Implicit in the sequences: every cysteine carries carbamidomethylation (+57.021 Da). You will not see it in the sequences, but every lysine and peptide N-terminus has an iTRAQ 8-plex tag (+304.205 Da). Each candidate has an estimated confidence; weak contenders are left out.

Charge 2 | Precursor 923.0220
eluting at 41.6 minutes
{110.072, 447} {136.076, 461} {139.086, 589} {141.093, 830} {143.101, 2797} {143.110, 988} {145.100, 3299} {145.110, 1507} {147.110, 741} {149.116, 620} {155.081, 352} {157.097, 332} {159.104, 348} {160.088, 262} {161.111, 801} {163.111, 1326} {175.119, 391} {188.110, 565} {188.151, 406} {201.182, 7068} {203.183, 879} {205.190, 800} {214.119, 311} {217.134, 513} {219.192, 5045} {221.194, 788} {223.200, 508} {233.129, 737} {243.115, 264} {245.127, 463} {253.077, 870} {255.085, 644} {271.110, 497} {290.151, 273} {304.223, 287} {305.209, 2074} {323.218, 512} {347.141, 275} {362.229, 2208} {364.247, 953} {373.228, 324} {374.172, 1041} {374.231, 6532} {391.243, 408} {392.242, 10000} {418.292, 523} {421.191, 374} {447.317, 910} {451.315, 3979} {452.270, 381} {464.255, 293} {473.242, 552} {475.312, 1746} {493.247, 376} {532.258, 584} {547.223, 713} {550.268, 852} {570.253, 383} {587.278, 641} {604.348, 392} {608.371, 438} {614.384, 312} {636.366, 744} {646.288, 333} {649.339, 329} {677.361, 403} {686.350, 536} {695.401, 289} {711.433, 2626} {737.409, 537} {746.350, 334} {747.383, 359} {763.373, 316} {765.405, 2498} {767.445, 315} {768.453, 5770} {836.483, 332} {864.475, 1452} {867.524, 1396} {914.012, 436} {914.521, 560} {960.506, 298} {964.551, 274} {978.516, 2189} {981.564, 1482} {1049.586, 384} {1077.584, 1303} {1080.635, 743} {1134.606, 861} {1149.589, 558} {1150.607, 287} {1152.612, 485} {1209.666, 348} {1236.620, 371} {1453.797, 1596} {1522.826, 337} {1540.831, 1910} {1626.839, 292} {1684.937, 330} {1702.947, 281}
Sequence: SPFEVNVGPYK (firm)
Chemical formula: C72[13C]14H133N19[15N]2O23 | Calculated mass: 1844.0294 Da | Backbone bonds with an ion: 9 of 10 | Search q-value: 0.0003 | Taxon: Penaeus vannamei
Marked peaks:
y1: 451.32
y2: 614.38
y3: 711.43
y4: 768.45
y5: 867.52
y6: 981.56
y7: 1080.64
y8: 1209.67
y10: 1453.80
b1: 392.24
b3: 636.37
b4: 765.41
b5: 864.48
b6: 978.52
b7: 1077.58
b8: 1134.61
b6-H2O: 960.51
a1: 364.25
a3: 608.37
a4: 737.41
a5: 836.48
a7: 1049.59
p-H2O 2+: 914.01
internal-PFE: 374.17
internal-PFEV: 473.24
internal-PFEVN: 587.28
internal-PFEVNV: 686.35
immonium Y: 136.08
intact tag: 305.21
p-H2O 2+ isotope: 914.52

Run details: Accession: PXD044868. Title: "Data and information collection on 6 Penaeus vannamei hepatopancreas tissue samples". The sample derives from Penaeus vannamei. Conditions of this sample: material: hepatopancreas; treatment: white spot syndrome virus infection; time: 12 h post infection. The sample was digested using trypsin. Instrument of acquisition: Q Exactive HF.